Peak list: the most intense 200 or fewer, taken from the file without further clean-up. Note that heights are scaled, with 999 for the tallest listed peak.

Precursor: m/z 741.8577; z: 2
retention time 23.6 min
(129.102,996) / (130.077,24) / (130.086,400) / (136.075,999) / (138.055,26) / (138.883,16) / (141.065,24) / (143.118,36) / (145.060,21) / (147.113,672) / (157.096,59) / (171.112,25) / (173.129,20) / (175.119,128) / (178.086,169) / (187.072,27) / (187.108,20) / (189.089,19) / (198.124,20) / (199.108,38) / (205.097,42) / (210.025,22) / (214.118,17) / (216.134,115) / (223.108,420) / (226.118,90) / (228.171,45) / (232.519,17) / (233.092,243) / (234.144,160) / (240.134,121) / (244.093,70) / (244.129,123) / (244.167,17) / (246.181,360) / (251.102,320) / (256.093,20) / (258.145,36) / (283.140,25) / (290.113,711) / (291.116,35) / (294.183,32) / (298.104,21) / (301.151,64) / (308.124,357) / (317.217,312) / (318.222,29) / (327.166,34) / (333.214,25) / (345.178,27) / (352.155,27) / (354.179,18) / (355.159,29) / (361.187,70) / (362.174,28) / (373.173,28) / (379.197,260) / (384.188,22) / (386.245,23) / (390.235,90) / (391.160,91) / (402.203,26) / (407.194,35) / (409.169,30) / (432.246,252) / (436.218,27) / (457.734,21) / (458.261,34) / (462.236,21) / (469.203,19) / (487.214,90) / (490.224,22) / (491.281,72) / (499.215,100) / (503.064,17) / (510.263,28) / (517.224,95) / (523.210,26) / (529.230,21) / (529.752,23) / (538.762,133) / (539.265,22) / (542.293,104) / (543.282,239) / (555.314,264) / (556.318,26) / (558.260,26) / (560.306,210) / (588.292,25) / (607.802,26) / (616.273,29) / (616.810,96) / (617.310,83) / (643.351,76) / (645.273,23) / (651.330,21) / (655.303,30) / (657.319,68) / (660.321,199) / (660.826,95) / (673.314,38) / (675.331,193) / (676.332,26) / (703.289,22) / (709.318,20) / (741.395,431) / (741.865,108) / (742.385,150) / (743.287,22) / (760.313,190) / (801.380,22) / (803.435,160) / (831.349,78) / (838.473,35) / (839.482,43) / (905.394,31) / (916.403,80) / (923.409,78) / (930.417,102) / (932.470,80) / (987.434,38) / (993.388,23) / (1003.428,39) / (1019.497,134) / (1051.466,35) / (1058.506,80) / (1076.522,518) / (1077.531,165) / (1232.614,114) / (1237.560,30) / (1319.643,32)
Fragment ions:
129.102  y1-H2O
130.086  y1-NH3
136.075  imm Y
143.118  internal AV-CO
145.060  internal SG
147.113  y1
157.096  internal GV
171.112  internal AV
187.072  internal DA
214.118  internal GVG
216.134  internal KD-CO
223.108  a2
228.171  y2-H2O
233.092  b2-H2O
240.134  internal EK-H2O
244.093  internal DQ
244.129  internal KD
246.181  y2
251.102  b2
258.145  internal EK
290.113  b3-H2O
291.116  b3-H2O+i
301.151  internal SGVG
308.124  b3
317.217  y3
318.222  y3+i
327.166  internal SEK-H2O
345.178  internal SEK
355.159  internal EKD-H2O
373.173  internal EKD
379.197  a4
407.194  b4
432.246  y4
457.734  y8-H2O²⁺
487.214  internal KDQD
529.752  y10-H2O²⁺
538.762  y10²⁺
539.265  y10²⁺+i
542.293  y5-H2O
543.282  y5-NH3
560.306  y5
588.292  y11²⁺
607.802  y12-H2O²⁺
616.810  y12²⁺
617.310  y12²⁺+i
657.319  y6-H2O
660.321  y13²⁺
660.826  y13²⁺+i
675.331  y6
676.332  y6+i
803.435  y7
905.394  b9-H2O
923.409  b9
932.470  y8
1019.497  y9
1051.466  b10
1058.506  y10-H2O
1076.522  y10
1077.531  y10+i
1232.614  y12
1319.643  y13
Proposed sequence: YSGVGSEKDQDAVK [firm, 99%]
Matched intensity: 73%; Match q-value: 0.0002

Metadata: Source organism: Treponema denticola ATCC 35405. Sample conditions: strain: ATCC 35405. The digesting enzyme was trypsin. The mass spectrometer used for acquisition was Q Exactive.